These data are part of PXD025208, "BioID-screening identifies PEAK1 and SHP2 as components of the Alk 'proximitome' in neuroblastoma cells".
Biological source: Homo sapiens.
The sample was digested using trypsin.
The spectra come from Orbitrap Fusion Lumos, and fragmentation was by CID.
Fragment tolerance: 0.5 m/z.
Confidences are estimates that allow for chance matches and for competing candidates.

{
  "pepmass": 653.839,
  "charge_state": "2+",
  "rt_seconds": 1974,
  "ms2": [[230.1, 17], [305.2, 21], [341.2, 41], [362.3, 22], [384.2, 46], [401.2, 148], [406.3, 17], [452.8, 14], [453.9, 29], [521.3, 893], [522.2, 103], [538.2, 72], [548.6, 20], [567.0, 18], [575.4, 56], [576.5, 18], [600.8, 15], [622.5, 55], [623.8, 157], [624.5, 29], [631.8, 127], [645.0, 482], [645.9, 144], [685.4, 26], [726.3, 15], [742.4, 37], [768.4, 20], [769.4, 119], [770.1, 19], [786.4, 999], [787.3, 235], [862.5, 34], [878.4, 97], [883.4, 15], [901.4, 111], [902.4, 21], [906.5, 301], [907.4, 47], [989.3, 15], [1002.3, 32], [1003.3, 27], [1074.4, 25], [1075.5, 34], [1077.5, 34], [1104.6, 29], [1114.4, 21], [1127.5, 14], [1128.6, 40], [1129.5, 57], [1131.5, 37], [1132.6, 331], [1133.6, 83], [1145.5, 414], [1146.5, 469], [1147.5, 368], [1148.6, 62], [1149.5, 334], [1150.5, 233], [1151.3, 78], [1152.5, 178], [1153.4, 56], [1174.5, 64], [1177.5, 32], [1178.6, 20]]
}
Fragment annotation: y(3) +PER (401.2); y(4) +H (538.2); y(5) +F (685.4); y(6) +T (786.4); y(7) +D (901.4); b(1) +(+304.21)-T (406.3); b(2) +D (521.3); b(3) +T (622.5); b(4) +F (769.4); b(5) +H (906.5); b(7) +PE (1132.6); y(3)-NH3 (384.2); y(6)-H2O (768.4); y(7)-H2O (883.4); a(5) (878.4); a(7) (1104.6); prec-H2O^2 (645.0); b(2)+i (522.2); y(6)+i (787.3); y(7)+i (902.4); b(5)+i (907.4); b(7)+i (1133.6)
Candidates, best first:
1) (+304.21)-TDTFHPER (confident, 99%)
Modified residues: a TMTpro tag on the N-terminus | Theoretical neutral mass: 1305.6638 Da | Intensity explained: 55% | Cleavages seen: 6 of 7 | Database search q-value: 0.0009 | Protein match: ALK tyrosine kinase receptor (ALK, Q9UM73) | Protein's organism: Homo sapiens | Neutral mass: 1305.663 Da | Order not shown by the fragments: P6-E7